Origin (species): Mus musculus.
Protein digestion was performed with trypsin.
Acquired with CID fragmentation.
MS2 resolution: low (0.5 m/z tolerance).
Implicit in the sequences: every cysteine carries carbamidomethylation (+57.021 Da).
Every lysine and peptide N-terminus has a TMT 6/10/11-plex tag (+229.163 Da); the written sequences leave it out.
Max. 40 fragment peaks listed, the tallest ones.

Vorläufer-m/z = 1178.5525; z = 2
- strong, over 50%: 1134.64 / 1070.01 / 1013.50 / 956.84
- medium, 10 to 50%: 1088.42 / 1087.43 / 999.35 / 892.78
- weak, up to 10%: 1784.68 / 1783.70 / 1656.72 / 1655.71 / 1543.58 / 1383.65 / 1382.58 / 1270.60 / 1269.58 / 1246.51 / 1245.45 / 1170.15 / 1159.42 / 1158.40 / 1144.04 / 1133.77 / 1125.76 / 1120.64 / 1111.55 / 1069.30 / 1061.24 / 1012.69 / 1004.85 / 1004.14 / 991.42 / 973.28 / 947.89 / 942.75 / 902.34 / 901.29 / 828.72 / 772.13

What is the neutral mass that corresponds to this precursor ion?
The neutral mass is 2355.090 Da, from (m/z − 1.00728) × 2.

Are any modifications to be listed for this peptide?
No.

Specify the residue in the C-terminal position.
A = alanine.

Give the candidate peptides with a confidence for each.
* EYYSEADASHCIQQILEA (very strong)

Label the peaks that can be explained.
956.84 is b14(2+), 892.78 is b13(2+), 999.35 is y17(2+), 1087.43 is b7, 901.29 is b5, 1158.40 is b8, 1655.71 is b12, 1159.42 is b8 iso1, 1269.58 is y11, 1069.30 is b7-H2O, 1382.58 is b10, 1245.45 is b9, 902.34 is b5 iso1, 1111.55 is y9, 1783.70 is b13

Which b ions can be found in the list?
b5, b7, b8, b9, b10, b12, b13 and b14.

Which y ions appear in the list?
y9, y11 and y17.

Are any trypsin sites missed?
Missed sites: 0.